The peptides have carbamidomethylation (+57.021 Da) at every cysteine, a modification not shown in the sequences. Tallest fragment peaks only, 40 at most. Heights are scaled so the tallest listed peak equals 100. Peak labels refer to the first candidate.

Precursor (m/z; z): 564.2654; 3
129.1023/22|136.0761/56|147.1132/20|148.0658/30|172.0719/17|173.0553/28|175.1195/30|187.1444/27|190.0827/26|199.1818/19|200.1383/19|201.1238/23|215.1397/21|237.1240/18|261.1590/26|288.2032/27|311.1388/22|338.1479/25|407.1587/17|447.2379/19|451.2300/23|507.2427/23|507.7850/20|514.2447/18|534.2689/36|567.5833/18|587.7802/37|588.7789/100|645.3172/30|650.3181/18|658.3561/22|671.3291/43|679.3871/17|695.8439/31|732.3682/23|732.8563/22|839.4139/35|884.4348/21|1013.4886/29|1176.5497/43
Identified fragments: y1 (147.1132); y2 (261.1590); y3 (447.2379); y4 (534.2689); y5 (671.3291); y7 (884.4348); y8 (1013.4886); y8 2+ (507.2427); y9 (1176.5497); y9 2+ (588.7789); y10 2+ (645.3172); y11 2+ (695.8439); b2 (173.0553); y1-H2O (129.1023); internal-TL-CO (187.1444); internal-TL (215.1397); internal-YEN (407.1587); immonium Y (136.0761)
Shortlist:
- DGQTLYENVHSWNK, 99%
PTMs: none | Monoisotopic mass: 1689.7747 Da | Share of listed intensity explained: 54% | Backbone bonds with an ion: 11 of 13 | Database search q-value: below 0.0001 | Organism: Caenorhabditis elegans | Residues the ladder does not order: D1-G2, N8-V9

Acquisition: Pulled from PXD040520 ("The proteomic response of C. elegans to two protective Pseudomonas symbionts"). Taxon: Caenorhabditis elegans. Sample conditions: material: whole body; genotype: wild type; treatment: Escherichia coli OP50 (control); time: 12 h post L4 (young adult); medium: peptone-free medium plates. Peptides were produced with trypsin as the protease. Instrument used: Orbitrap Fusion Lumos. Fragmentation used: HCD.